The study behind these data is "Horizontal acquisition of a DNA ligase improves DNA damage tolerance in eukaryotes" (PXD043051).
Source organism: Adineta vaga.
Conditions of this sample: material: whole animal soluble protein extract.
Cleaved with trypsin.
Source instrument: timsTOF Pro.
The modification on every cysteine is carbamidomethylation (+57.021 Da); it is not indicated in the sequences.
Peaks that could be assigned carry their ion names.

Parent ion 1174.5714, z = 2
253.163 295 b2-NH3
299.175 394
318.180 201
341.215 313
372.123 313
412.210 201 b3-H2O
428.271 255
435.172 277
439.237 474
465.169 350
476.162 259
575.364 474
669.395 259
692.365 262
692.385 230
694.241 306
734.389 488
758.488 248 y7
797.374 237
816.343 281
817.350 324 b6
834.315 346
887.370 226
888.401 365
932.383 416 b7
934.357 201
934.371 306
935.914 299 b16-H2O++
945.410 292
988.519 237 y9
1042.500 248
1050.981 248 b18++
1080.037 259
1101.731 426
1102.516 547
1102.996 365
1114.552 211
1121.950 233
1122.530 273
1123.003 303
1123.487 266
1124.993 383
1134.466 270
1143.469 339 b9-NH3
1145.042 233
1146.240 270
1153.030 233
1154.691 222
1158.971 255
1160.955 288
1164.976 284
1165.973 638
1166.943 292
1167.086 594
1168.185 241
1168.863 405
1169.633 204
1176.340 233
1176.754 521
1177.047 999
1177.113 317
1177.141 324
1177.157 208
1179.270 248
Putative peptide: IRCEEEDVEISDDALNVLTK (90%)
Modifications: only the fixed ones
Elemental formula: C97H162N26O39S
Mass error: +2.9 ppm
Share of listed intensity explained: 13%
Measured neutral mass: 2347.128 Da